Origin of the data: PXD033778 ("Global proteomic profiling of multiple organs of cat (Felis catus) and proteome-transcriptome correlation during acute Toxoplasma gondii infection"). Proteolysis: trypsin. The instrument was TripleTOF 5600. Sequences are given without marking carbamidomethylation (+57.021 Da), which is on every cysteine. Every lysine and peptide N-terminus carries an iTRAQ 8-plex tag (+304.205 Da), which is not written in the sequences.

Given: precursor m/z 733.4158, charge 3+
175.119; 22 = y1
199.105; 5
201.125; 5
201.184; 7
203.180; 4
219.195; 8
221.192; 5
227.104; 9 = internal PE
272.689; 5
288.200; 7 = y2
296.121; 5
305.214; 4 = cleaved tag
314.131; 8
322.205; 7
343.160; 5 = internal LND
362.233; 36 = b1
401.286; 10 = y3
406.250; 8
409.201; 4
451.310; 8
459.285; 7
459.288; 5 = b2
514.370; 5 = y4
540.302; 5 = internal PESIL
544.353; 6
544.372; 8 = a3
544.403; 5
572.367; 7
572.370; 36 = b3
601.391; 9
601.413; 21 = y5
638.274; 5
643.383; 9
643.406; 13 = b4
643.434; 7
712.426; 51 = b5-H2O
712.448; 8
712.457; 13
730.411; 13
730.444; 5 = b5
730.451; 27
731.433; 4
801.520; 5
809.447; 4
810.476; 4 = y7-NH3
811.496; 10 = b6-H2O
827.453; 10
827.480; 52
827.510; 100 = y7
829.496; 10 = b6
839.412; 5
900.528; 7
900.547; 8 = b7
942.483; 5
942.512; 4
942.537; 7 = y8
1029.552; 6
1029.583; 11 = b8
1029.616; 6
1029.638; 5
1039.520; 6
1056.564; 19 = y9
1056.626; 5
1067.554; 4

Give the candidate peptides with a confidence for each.
* GPIASVAELNDPESILLR (0.99)

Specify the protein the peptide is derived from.
Endoglin (ENG, A0ABI8ALR9), residues 379 to 396.

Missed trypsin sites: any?
Zero.

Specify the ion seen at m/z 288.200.
The peak at m/z 288.200 is y2: the last 2 residues (LR), charge 1+.

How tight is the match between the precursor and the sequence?
Theoretical m/z = 733.4160, thus error = -0.2 ppm.